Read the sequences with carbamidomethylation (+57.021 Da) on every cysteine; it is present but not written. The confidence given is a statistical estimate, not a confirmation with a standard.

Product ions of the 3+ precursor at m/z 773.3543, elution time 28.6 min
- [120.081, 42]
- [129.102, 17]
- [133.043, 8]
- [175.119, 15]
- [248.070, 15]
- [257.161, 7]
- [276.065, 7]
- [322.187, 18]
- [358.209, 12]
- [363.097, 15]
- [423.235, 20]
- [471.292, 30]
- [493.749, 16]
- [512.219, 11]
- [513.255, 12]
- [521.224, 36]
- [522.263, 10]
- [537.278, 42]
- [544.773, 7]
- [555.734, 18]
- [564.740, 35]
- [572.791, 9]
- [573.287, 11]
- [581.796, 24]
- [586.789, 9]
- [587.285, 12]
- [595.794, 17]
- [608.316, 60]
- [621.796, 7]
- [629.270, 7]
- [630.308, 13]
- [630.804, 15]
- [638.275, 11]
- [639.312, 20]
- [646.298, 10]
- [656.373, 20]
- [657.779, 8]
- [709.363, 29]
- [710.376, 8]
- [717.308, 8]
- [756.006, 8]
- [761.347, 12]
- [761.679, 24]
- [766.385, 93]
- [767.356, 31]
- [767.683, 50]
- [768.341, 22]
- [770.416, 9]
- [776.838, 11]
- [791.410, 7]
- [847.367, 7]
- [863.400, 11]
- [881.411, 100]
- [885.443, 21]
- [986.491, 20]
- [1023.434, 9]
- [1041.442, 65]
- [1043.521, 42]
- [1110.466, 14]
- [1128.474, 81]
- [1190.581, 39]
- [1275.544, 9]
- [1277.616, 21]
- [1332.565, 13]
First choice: KQTLGQNDTGFSCDGTANTFR
Chance of being right: 99%
Formula: C95H148N30O36S
Intensity explained: 88%
Backbone bonds with an ion: 18 of 20
Observed mass: 2317.041 Da
Order taken from the database: K1-Q2, G5-Q6
Annotated peaks:
- [120.081, 42] "b2-H2O++"
- [129.102, 17] "none"
- [133.043, 8] "imm. C(cam)"
- [175.119, 15] "y1"
- [248.070, 15] "int(SC)"
- [257.161, 7] "b2"
- [276.065, 7] "int(CD)"
- [322.187, 18] "y2"
- [358.209, 12] "b3"
- [363.097, 15] "int(SCD)"
- [423.235, 20] "y3"
- [471.292, 30] "b4"
- [493.749, 16] "b9++"
- [512.219, 11] "y9-H2O++"
- [513.255, 12] "b10-H2O++"
- [521.224, 36] "y9++"
- [522.263, 10] "b10++"
- [537.278, 42] "y4"
- [544.773, 7] "none"
- [555.734, 18] "y10-H2O++"
- [564.740, 35] "y10++"
- [572.791, 9] "none"
- [573.287, 11] "none"
- [581.796, 24] "none"
- [586.789, 9] "b11-H2O++"
- [587.285, 12] "b11-NH3++"
- [595.794, 17] "b11++"
- [608.316, 60] "y5"
- [621.796, 7] "none"
- [629.270, 7] "y11-H2O++"
- [630.308, 13] "b12-H2O++"
- [630.804, 15] "b12-H2O++ isotope"
- [638.275, 11] "y11++"
- [639.312, 20] "b12++"
- [646.298, 10] "none"
- [656.373, 20] "b6"
- [657.779, 8] "y12-H2O++"
- [709.363, 29] "y6"
- [710.376, 8] "none"
- [717.308, 8] "y13++"
- [756.006, 8] "none"
- [761.347, 12] "none"
- [761.679, 24] "none"
- [766.385, 93] "y7"
- [767.356, 31] "p-H2O+++"
- [767.683, 50] "p-NH3+++"
- [768.341, 22] "none"
- [770.416, 9] "b7"
- [776.838, 11] "b14++"
- [791.410, 7] "none"
- [847.367, 7] "b16-NH3++"
- [863.400, 11] "y8-H2O"
- [881.411, 100] "y8"
- [885.443, 21] "b8"
- [986.491, 20] "b9"
- [1023.434, 9] "y9-H2O"
- [1041.442, 65] "y9"
- [1043.521, 42] "b10"
- [1110.466, 14] "y10-H2O"
- [1128.474, 81] "y10"
- [1190.581, 39] "b11"
- [1275.544, 9] "y11"
- [1277.616, 21] "b12"
- [1332.565, 13] "y12"

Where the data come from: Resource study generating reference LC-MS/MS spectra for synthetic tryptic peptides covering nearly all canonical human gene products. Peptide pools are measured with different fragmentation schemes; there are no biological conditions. Recorded for this sample: run type: standard. Method used for fragmentation: HCD. The sample consists of synthetic peptides.